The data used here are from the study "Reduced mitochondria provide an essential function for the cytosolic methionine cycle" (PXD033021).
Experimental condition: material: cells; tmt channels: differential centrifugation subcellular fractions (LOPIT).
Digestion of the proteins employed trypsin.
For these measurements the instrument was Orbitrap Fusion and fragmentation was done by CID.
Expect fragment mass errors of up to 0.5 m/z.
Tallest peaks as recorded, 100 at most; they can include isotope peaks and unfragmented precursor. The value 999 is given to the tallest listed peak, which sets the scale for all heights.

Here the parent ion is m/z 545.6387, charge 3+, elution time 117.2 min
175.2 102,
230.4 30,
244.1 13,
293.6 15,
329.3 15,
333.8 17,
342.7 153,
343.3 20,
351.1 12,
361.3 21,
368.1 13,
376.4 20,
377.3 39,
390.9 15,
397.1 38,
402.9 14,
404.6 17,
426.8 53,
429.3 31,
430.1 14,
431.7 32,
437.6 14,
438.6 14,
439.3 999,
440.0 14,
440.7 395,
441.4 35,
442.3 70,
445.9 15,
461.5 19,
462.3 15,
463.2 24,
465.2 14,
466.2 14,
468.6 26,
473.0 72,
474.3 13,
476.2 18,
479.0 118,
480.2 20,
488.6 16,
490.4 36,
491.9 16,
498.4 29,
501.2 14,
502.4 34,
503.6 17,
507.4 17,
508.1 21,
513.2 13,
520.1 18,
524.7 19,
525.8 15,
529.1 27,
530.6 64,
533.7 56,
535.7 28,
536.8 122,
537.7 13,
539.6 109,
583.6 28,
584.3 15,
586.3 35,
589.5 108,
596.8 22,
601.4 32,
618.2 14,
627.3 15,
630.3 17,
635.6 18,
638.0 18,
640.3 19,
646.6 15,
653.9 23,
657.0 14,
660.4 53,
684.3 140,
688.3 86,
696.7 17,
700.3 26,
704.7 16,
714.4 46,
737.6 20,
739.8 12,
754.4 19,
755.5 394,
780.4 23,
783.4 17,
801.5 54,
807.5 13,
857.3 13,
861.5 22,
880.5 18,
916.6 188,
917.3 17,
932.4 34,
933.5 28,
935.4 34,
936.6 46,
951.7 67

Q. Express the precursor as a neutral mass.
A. It is 1633.894 Da, since (m/z − 1.00728) × 3 gives that value.

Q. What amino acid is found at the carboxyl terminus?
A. Arginine, symbol R.

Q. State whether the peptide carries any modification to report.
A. Yes, record a TMT 6/10/11-plex tag on the N-terminus.

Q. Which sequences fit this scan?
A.
* [+229.1629]-VLPTDPVHWWR - 99%

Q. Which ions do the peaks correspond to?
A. 175.2 -> y_1, 342.7 -> y_4^2+, 361.3 -> y_2, 426.8 -> b_6^2+, 440.7 -> y_6^2+, 442.3 -> b_2, 498.4 -> y_7^2+, 653.9 -> y_10^2+, 684.3 -> y_4, 755.5 -> b_5, 951.7 -> b_7

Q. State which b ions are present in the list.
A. b2, b5, b6 and b7.

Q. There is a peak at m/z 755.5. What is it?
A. m/z 755.5 is assigned as b_5, that is, the first 5 residues (VLPTD), charge 1+.